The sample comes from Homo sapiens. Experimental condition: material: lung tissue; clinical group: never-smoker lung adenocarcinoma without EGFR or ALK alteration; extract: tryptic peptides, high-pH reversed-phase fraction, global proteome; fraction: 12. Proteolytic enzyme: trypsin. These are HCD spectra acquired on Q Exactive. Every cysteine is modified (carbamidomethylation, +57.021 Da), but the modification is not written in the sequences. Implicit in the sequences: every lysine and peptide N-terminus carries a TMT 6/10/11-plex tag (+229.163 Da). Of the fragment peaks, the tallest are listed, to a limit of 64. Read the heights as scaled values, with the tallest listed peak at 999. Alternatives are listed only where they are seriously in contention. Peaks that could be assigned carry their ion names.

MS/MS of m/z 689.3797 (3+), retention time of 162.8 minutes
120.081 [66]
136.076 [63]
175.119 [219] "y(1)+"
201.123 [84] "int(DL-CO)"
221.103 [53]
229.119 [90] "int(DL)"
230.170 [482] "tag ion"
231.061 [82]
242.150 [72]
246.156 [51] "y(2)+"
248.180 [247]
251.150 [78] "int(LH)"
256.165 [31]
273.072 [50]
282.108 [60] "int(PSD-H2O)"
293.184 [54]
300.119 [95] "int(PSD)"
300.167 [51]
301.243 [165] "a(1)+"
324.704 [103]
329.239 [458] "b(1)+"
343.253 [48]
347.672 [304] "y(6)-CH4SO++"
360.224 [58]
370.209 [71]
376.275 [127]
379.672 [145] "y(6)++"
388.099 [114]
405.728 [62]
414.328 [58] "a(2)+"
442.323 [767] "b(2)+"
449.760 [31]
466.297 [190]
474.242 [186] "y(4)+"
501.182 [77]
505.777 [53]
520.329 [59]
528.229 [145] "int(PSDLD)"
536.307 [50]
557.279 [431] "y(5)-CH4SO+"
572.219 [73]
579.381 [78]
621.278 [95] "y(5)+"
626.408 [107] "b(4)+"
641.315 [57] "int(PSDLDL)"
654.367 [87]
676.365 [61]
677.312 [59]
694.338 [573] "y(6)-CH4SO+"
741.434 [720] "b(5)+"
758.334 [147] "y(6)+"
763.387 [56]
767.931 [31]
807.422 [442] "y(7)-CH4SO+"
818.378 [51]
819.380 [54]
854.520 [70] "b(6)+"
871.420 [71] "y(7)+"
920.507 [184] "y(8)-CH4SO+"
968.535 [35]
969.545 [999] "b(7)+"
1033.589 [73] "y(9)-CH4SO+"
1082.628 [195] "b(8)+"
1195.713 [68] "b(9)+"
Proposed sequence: VLPSDLDLLLHM[+15.9949]NNAR, 99%
Modifications: oxidation on M12
Chemical formula: C87[13C]4H153N24[15N]O27S
Monoisotopic mass: 2065.1193 Da
Matched intensity: 76%
Cleavages seen: 13 of 15
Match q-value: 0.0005
From protein: Protein THEM6 (THEM6, Q8WUY1)
Organism: Homo sapiens
Observed mass: 2065.117 Da
Residues the ladder does not order: P3-S4